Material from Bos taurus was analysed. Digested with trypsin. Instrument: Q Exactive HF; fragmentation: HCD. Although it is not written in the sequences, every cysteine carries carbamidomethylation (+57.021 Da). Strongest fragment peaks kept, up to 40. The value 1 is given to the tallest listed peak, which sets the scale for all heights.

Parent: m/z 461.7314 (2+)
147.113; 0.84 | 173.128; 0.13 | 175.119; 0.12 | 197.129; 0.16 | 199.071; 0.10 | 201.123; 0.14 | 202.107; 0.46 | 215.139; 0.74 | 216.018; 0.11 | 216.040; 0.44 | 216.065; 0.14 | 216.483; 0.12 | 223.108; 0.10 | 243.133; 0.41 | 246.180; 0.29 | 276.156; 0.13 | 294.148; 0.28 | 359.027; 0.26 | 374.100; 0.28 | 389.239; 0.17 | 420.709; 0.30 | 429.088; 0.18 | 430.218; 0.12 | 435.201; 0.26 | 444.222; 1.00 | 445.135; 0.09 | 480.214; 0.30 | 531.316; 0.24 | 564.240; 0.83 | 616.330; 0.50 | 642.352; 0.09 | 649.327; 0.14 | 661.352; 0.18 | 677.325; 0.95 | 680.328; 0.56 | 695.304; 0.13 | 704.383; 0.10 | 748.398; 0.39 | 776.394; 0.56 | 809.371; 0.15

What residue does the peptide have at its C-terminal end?
It is lysine (K).

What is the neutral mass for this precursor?
In daltons, 921.448, from (m/z − 1.00728) × 2.

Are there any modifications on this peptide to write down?
Yes, as follows: oxidation on M7.

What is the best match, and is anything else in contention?
LESIADM[Oxidation]K, 0.99

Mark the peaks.
ion	m/z
y1	147.113
y2	294.148
y4	480.214
y6	680.328
y7	809.371
b2	243.133
y6-CH4SO	616.330
a2	215.139

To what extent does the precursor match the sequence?
The calculated m/z is 461.7311, so the error is +0.6 ppm.

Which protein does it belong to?
Vacuolar protein sorting-associated protein 45 (VPS45, A4FUX9), residues 305 to 312.

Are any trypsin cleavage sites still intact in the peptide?
Missed sites: 0.

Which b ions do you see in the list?
b2.